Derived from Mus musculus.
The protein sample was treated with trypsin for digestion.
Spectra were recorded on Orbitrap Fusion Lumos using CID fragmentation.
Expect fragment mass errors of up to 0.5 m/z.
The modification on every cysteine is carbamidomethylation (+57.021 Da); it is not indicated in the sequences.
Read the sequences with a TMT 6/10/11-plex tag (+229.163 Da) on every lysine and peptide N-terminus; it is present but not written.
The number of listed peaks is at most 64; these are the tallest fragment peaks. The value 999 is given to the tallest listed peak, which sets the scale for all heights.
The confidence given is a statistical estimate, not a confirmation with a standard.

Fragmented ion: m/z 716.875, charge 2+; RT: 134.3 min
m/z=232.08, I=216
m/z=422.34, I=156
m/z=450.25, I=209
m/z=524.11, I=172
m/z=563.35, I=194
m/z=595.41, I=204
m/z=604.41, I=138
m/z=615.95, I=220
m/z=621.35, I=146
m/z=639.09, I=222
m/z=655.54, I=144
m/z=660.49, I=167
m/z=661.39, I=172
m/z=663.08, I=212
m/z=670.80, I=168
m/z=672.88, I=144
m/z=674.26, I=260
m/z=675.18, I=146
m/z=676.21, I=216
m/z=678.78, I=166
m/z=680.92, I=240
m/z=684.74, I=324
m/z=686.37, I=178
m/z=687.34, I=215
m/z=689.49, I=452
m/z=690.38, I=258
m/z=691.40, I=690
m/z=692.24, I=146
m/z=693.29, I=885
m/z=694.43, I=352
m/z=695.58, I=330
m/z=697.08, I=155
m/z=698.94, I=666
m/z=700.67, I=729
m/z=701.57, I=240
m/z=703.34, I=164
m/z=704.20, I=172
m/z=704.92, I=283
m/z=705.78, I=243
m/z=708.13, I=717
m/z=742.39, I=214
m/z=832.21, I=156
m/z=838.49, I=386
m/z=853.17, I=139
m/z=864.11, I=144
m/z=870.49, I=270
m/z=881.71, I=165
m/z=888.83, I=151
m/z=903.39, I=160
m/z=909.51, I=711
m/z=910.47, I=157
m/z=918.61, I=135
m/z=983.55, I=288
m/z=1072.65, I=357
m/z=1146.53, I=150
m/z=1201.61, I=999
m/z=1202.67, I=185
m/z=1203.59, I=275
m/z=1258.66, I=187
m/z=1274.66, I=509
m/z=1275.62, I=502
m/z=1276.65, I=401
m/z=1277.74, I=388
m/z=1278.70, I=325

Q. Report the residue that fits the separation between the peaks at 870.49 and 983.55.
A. gap=113.06; residue=leucine or isoleucine (L/I); residue mass=113.08

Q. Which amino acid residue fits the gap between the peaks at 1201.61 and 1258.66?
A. Gap of 57.05 observed, consistent with residue mass 57.02 for glycine (G).

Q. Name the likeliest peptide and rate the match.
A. GYLQFAYEGR
Probability: 99%

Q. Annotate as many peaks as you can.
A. y2+ (232.08), y5+ (595.41), y6+ (742.39), y7+ (870.49), y8+ (983.55), y9+ (1146.53), b2+ (450.25), b3+ (563.35), b4+ (691.40), b5+ (838.49), b6+ (909.51), b7+ (1072.65), b8+ (1201.61), b9+ (1258.66), a2+ (422.34), precursor-H2O++ (708.13), b4+ M+1 (692.24), b6+ M+1 (910.47), b8+ M+1 (1202.67)